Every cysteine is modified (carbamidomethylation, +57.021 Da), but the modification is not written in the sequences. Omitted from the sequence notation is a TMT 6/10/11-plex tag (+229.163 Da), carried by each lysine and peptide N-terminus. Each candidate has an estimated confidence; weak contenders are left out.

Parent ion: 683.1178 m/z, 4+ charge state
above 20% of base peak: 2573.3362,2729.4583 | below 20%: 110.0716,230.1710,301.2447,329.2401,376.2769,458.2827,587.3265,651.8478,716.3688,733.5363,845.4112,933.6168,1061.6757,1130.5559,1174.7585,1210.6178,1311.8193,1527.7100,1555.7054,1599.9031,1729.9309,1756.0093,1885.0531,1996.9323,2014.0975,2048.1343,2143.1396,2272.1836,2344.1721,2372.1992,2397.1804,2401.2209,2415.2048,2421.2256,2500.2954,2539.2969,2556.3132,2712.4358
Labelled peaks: y1 +K (376.2769); y2 +K (733.5363); y4 +AE (933.6168); y5 +Q (1061.6757); y6 +L (1174.7585); y7 +H (1311.8193); y9 +CQ (1599.9031); y10 +R (1756.0093); y11 +E (1885.0531); y12 +E (2014.0975); y13 +E (2143.1396); y14 +E (2272.1836); y15 +E (2401.2209); b1 +V (329.2401); b2 +E (458.2827); b3 +E (587.3265); b4 +E (716.3688); b5 +E (845.4112); b7 +ER (1130.5559); b10 +CQH (1555.7054); b14 (1996.9323); a1 (301.2447); a10 (1527.7100); p (2729.4583); imm H (110.0716); tag ion (230.1710)
Rank 1: VEEEEERCQHLQAEKK (confidence 99%)
Monoisotopic mass: 2728.4423 Da
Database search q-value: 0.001
Species: Homo sapiens
Order taken from the database: C8-Q9, A13-E14

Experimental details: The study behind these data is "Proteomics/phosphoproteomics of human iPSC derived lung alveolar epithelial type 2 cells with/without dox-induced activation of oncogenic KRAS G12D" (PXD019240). The sample under study is from Homo sapiens. Sample conditions: strain: iPSC line with NKX2-1 GFP and SFTPC tdTomato reporters; material: iPSC-derived alveolar epithelial type 2 cells; genotype: doxycycline-inducible KRAS G12D in AAVS1; extract: whole proteome; tmt mix: doxycycline vs vehicle. The digest was prepared with trypsin. The instrument used was Q Exactive HF-X. The peak lists were processed by MaxQuant, which moves fragments of known charge to their 1+ m/z.